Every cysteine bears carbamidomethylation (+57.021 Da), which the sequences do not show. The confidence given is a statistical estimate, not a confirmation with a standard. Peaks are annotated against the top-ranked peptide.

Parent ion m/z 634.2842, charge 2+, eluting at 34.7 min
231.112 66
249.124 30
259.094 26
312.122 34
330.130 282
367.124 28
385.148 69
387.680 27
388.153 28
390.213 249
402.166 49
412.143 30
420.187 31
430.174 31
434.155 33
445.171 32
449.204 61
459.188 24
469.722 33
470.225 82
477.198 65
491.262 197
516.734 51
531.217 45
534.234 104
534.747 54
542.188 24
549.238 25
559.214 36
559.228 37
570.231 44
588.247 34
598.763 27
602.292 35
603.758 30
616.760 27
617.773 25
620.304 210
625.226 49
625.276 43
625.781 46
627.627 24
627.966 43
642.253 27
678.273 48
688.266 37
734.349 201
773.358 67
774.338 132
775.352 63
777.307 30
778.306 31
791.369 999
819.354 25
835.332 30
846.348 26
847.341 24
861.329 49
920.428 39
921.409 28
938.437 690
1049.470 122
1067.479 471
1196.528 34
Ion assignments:
| m/z | ion |
|---|---|
| 390.213 | y3 |
| 491.262 | y4 |
| 620.304 | y5 |
| 734.349 | y6 |
| 791.369 | y7 |
| 938.437 | y8 |
| 469.722 | y8²⁺ |
| 1067.479 | y9 |
| 1196.528 | y10 |
| 598.763 | y10²⁺ |
| 330.130 | b3 |
| 477.198 | b4 |
| 777.307 | b7 |
| 602.292 | y5-H2O |
| 773.358 | y7-H2O |
| 774.338 | y7-NH3 |
| 920.428 | y8-H2O |
| 921.409 | y8-NH3 |
| 1049.470 | y9-H2O |
| 312.122 | b3-H2O |
| 459.188 | b4-H2O |
| 861.329 | b8-NH3 |
| 449.204 | a4 |
| 625.276 | p-H2O²⁺ |
| 259.094 | internal EE |
| 531.217 | internal NETW |
| 625.781 | p-H2O²⁺ isotope |
Call: AEEFGNETWGK
Chance of being right: 99%
PTMs: none
Precursor error: +1.7 ppm
Share of listed intensity explained: 74%
Bonds covered: 8 of 10
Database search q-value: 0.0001
Neutral mass: 1266.554 Da

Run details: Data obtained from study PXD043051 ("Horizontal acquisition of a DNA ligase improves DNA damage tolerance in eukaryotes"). This sample is of Adineta vaga origin. Sample conditions: material: whole animal soluble protein extract. Protein digestion was performed with trypsin. The spectra were recorded on timsTOF Pro.